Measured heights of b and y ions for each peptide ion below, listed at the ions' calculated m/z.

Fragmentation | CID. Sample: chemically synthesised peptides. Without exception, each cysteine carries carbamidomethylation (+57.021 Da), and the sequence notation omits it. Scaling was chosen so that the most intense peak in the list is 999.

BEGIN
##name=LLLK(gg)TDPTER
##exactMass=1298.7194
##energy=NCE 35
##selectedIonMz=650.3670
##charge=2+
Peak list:
537.2829(999) [y8(2+)]
502.2620(799) [y4]
718.3366(689) [y6]
798.4720(350) [b6]
582.3973(330) [b4]
617.2889(250) [y5]
960.4745(250) [y7]
480.7409(230) [y7(2+)]
593.8250(170) [y9(2+)]
1073.5586(130) [y8]
683.4450(110) [b5]
227.1754(90) [b2]
340.2595(40) [b3]
1125.6150(40) [b9]
405.2092(20) [y3]
304.1616(10) [y2]
996.5724(10) [b8]
END

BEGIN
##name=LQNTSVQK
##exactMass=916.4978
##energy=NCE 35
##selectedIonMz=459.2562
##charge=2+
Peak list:
676.3624(999) [y6]
242.1499(350) [b2]
402.7141(100) [y7(2+)]
562.3195(90) [y5]
356.1928(40) [b3]
771.3995(40) [b7]
275.1714(30) [y2]
374.2398(30) [y3]
804.4210(30) [y7]
147.1128(20) [y1]
544.2725(20) [b5]
643.3409(20) [b6]
END

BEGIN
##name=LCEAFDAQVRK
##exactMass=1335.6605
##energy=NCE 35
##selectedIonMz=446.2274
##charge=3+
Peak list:
532.2802(999) [y9(2+)]
612.2955(589) [y10(2+)]
301.1927(230) [y5(2+)]
274.1220(190) [b2]
432.2403(80) [y7(2+)]
402.2823(60) [y3]
403.1646(60) [b3]
736.2971(60) [b6]
530.3409(50) [y4]
601.3780(50) [y5]
595.7848(40) [b10(2+)]
358.7061(30) [y6(2+)]
303.2139(20) [y2]
474.2017(20) [b4]
716.4050(20) [y6]
END

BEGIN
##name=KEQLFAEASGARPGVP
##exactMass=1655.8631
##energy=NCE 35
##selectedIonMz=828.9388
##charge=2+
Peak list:
771.4072(999) [b15(2+)]
811.4421(589) [y9]
1011.5218(340) [y11]
1158.5902(250) [y12]
740.4050(210) [y8]
940.4847(200) [y10]
1288.6644(170) [b12]
653.3729(150) [y7]
525.3143(90) [y5]
917.4727(90) [b8]
1271.6743(90) [y13]
646.3559(80) [b5]
717.3930(80) [b6]
721.8730(70) [b14(2+)]
1004.5048(70) [b9]
1132.5634(70) [b11]
369.2133(60) [y4]
596.3515(60) [y6]
700.3701(60) [y14(2+)]
846.4356(60) [b7]
644.8359(50) [b12(2+)]
1399.7328(50) [y14]
370.7061(40) [y8(2+)]
1528.7754(40) [y15]
499.2875(30) [b4]
693.3622(30) [b13(2+)]
386.2034(20) [b3]
470.7460(20) [y10(2+)]
636.3408(20) [y13(2+)]
258.1448(10) [b2]
1061.5262(10) [b10]
END

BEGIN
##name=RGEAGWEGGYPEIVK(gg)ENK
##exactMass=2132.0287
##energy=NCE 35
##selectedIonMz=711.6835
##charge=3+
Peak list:
535.7957(999) [y8(2+)]
1063.4592(589) [b10]
1070.5841(480) [y8]
900.3959(330) [b9]
632.3362(170) [y4]
532.2332(130) [b10(2+)]
674.3488(130) [y11(2+)]
731.4046(130) [y5]
844.4887(130) [y6]
786.3529(120) [b7]
645.2809(100) [b12(2+)]
617.3273(90) [y9(2+)]
657.3104(90) [b6]
993.9689(80) [b17(2+)]
450.7016(70) [b9(2+)]
645.8381(70) [y10(2+)]
936.9474(70) [b16(2+)]
973.5313(70) [y7]
872.4261(60) [b15(2+)]
261.1557(50) [y2]
390.1983(40) [y3]
471.2310(40) [b5]
580.7596(40) [b11(2+)]
751.3572(40) [b14(2+)]
843.3744(40) [b8]
1289.5546(40) [b12]
422.7480(30) [y6(2+)]
701.8229(30) [b13(2+)]
343.1725(20) [b3]
414.2096(20) [b4]
860.4205(20) [y14(2+)]
1290.6688(20) [y10]
1402.6385(20) [b13]
329.1588(10) [b6(2+)]
393.6801(10) [b7(2+)]
487.2693(10) [y7(2+)]
831.9097(10) [y13(2+)]
960.4603(10) [y16(2+)]
988.9711(10) [y17(2+)]
1233.6473(10) [y9]
1347.6903(10) [y11]
1501.7070(10) [b14]
END

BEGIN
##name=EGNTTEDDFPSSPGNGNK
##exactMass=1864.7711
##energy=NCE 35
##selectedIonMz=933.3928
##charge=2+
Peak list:
857.4112(999) [y9]
586.2944(549) [y6]
1004.4796(180) [y10]
673.3264(170) [y7]
1009.3745(170) [b9]
1234.5334(140) [y12]
840.3608(130) [y16(2+)]
862.3061(100) [b8]
1280.4913(100) [b12]
1119.5065(80) [y11]
1363.5760(70) [y13]
760.3584(60) [y8]
747.2792(50) [b7]
1193.4594(50) [b11]
1464.6238(40) [y14]
432.2201(30) [y4]
318.1772(20) [y3]
632.2522(20) [b6]
783.3394(20) [y15(2+)]
402.1619(10) [b4]
489.2416(10) [y5]
503.2096(10) [b5]
1548.6085(10) [b15]
1565.6714(10) [y15]
1719.6729(10) [b17]
END

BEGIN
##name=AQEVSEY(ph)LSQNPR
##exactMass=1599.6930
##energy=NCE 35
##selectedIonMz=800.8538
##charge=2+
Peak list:
1173.4937(999) [y9]
601.3052(509) [y5]
386.2146(410) [y3]
1329.5359(380) [b11]
1215.4929(360) [b10]
1000.4023(280) [b8]
714.3893(270) [y6]
957.4189(240) [y7]
272.1717(200) [y2]
1272.5620(200) [y10]
428.2140(170) [b4]
514.2732(170) [y4]
701.3060(150) [y11(2+)]
1087.4343(140) [b9]
329.1456(130) [b3]
887.3182(130) [b7]
1086.4615(130) [y8]
644.2886(90) [b6]
636.7847(80) [y10(2+)]
765.3352(80) [y12(2+)]
1401.6046(70) [y11]
515.2460(60) [b5]
357.6983(30) [y6(2+)]
587.2504(30) [y9(2+)]
543.7344(10) [y8(2+)]
1426.5886(10) [b12]
END

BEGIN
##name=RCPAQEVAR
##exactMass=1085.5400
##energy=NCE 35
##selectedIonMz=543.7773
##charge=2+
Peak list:
770.4155(999) [y7]
742.3301(819) [b6]
912.4356(639) [b8]
930.4462(606) [y8]
345.2245(491) [y3]
485.2289(377) [b4]
841.3985(377) [b7]
175.1190(360) [y1]
456.7214(279) [b8(2+)]
421.2029(246) [b7(2+)]
465.7267(246) [y8(2+)]
371.6687(197) [b6(2+)]
317.1390(164) [b2]
414.1918(164) [b3]
602.3256(164) [y5]
385.7114(131) [y7(2+)]
474.2671(115) [y4]
613.2875(98) [b5]
673.3628(98) [y6]
246.1561(82) [y2]
301.6665(65) [y5(2+)]
243.1181(49) [b4(2+)]
307.1474(49) [b5(2+)]
END